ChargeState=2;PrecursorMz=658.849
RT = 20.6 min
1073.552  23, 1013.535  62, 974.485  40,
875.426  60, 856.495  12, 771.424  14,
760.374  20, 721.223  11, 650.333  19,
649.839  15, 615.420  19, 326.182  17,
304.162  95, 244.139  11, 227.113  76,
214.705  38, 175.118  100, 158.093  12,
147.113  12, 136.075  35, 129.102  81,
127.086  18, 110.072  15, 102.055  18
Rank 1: SRVVSQNLEER [99%]
Formula: C53H93N19O20
Monoisotopic mass: 1315.6844 Da
Bonds covered: 6 of 10
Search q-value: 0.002
Organism: Dreissena polymorpha
Residues whose order the peaks leave open: S1-R2, S5-N7, L8-E9
Matched peaks: y1 175.118 | y2 304.162 | y7 875.426 | y8 974.485 | y9 1073.552 | b2 244.139 | b7 771.424 | b9 1013.535 | y1-NH3 158.093 | b2-NH3 227.113 | b3-NH3 326.182 | precursor-H2O++ 649.839 | precursor-NH3++ 650.333 | E immonium 102.055

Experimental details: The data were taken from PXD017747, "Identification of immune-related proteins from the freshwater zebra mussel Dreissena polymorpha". Organism of origin: Dreissena polymorpha. The protease here was trypsin. MS instrument: Q Exactive HF.